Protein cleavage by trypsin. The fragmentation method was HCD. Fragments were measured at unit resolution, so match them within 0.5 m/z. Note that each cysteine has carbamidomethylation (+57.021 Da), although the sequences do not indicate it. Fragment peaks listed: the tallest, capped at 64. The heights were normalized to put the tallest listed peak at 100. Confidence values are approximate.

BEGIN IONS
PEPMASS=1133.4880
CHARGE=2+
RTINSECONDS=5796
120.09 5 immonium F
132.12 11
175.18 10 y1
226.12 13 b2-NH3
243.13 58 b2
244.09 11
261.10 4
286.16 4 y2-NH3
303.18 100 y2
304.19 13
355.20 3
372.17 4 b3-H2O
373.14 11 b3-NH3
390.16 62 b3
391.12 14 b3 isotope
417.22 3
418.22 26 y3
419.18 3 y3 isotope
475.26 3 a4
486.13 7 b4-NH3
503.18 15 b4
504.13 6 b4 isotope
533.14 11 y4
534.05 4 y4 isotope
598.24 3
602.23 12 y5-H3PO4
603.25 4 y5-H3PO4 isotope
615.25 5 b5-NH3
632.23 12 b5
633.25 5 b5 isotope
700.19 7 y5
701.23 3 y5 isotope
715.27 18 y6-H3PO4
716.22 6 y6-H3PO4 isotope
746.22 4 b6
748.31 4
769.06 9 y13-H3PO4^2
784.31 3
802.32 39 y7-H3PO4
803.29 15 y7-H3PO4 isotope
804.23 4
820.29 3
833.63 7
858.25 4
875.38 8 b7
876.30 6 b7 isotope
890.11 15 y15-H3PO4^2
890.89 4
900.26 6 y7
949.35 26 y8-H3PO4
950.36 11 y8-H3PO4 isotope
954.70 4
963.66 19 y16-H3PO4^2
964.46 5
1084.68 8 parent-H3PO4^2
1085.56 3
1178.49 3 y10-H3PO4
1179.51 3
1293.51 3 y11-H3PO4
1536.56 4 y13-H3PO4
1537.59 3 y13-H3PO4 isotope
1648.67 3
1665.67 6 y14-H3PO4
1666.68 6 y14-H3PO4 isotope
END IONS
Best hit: NQFLENEDTKFSLS[Phospho]DDQR, 95%
Formula: C92H141N26O39P
Theoretical neutral mass: 2264.9587 Da
Share of listed intensity explained: 86%
Cleavages seen: 12 of 17
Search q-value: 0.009
Stretches of unproven order: N1-Q2, D8-F11, S12-L13